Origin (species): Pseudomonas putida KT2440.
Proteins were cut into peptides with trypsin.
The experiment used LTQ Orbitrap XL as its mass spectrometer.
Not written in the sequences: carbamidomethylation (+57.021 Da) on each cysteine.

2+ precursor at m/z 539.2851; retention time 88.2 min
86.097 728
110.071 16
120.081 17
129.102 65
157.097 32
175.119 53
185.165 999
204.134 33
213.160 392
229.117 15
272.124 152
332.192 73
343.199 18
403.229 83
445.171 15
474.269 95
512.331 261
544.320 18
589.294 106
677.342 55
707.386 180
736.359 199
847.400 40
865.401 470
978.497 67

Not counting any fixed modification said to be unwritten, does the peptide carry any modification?
No modifications to list.

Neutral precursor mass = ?
The expression (m/z − 1.00728) × 2 evaluates to 1076.556 Da.

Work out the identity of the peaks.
{"204.134": "y2", "332.192": "y3", "403.229": "y4", "474.269": "y5", "589.294": "y6", "736.359": "y7", "865.401": "y8", "213.160": "b2", "129.102": "y1-H2O", "847.400": "y8-H2O", "185.165": "a2", "229.117": "internal VE", "86.097": "immonium L/I", "120.081": "immonium F"}

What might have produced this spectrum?
LVEFDAAQGK
Certainty: probable, 90%

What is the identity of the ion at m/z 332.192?
m/z 332.192 represents y3, namely the last 3 residues (QGK), charge 1+.

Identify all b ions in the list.
b2.